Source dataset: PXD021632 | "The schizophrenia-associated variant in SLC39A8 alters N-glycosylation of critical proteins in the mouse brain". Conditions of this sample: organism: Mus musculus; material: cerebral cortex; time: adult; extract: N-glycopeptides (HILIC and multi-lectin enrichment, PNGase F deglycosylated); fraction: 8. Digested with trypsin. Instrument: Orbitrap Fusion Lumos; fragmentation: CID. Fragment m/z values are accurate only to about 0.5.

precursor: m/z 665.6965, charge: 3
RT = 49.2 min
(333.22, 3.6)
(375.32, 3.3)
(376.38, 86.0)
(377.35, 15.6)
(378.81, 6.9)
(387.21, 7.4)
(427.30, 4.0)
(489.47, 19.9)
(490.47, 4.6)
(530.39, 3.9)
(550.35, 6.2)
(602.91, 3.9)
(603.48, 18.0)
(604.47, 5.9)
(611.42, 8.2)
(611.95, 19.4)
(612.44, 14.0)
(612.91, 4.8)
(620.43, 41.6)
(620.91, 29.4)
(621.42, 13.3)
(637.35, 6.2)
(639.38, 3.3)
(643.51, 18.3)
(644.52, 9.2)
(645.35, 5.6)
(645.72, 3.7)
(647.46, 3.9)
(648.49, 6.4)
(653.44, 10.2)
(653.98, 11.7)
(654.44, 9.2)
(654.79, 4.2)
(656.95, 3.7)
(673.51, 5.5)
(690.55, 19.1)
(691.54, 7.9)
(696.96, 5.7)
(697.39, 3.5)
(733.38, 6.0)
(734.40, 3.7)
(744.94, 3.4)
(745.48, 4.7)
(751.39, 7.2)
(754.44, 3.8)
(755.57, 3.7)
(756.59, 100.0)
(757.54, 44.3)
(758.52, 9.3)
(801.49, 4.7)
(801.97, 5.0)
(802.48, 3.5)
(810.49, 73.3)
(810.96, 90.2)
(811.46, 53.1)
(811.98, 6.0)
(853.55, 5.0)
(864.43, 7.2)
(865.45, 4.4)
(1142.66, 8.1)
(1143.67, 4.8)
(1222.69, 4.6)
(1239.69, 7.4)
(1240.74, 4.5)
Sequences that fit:
* [TMT6plex]-DGQLLPSSN[Deamidated]YSNIK[TMT6plex]: 95%
Chemical formula: C82[13C]8H145N19[15N]2O29
Theoretical neutral mass: 1994.0726 Da
Precursor mass error: -2.5 ppm
Explained intensity: 57%
Bonds covered: 7 of 13
Neutral mass: 1994.068 Da
Order taken from the database: D1-Q3, P6-Y10
Fragment annotation: [(376.38, "y1"), (489.47, "y2"), (603.48, "y3"), (690.55, "y4"), (1239.69, "y9"), (620.43, "y9^2+"), (530.39, "b3"), (643.51, "b4"), (756.59, "b5"), (653.44, "b10^2+"), (696.96, "b11^2+"), (810.49, "b13^2+"), (673.51, "y4-NH3"), (1222.69, "y9-NH3"), (611.42, "y9-H2O^2+"), (744.94, "b12-H2O^2+"), (801.49, "b13-H2O^2+"), (1142.66, "y8 or b9"), (377.35, "y1 isotope"), (490.47, "y2 isotope"), (604.47, "y3 isotope"), (644.52, "b4 isotope"), (691.54, "y4 isotope"), (757.54, "b5 isotope"), (1240.74, "y9 isotope")]